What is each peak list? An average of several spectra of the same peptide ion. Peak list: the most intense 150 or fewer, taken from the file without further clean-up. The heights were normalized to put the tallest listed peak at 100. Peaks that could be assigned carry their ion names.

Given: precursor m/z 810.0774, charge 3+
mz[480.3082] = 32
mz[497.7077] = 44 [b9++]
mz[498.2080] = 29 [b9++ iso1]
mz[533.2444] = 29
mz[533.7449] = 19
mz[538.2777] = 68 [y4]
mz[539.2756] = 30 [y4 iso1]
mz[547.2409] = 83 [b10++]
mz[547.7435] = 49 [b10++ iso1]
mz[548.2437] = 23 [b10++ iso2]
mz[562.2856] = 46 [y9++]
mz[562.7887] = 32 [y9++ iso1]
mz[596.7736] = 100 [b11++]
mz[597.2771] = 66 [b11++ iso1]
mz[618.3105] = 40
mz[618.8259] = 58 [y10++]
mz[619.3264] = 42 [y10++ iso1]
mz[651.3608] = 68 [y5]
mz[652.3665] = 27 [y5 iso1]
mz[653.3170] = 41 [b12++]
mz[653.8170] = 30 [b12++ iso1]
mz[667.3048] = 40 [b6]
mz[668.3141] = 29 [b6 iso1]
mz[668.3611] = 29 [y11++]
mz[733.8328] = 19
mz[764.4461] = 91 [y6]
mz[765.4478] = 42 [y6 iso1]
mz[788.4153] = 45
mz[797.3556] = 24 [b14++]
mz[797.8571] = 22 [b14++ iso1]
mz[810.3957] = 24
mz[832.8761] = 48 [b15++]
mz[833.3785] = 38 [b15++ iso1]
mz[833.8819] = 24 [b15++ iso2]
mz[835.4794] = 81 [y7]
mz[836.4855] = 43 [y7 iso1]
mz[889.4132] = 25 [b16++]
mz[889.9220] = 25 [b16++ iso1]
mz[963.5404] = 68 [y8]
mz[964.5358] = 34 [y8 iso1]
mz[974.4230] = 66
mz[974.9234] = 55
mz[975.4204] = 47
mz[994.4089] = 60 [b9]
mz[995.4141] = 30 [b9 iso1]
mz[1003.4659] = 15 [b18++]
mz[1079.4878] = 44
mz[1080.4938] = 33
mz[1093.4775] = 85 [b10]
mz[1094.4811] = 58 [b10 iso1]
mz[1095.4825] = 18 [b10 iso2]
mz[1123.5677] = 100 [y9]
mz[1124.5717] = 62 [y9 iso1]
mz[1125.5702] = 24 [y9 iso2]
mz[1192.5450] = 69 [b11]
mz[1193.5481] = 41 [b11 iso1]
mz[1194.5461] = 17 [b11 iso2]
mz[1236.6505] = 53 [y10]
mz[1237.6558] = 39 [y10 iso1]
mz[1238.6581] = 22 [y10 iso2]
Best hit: LHNNTSPDDVVIC(+57.02)QALIDYIK
ID confidence: very high
Other contenders: nothing close
Modifications: carbamidomethylation on C13 | Matched intensity: 83% | Bond coverage: 11 of 20

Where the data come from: Derived from Zea mays. Precursor fragmentation: CID.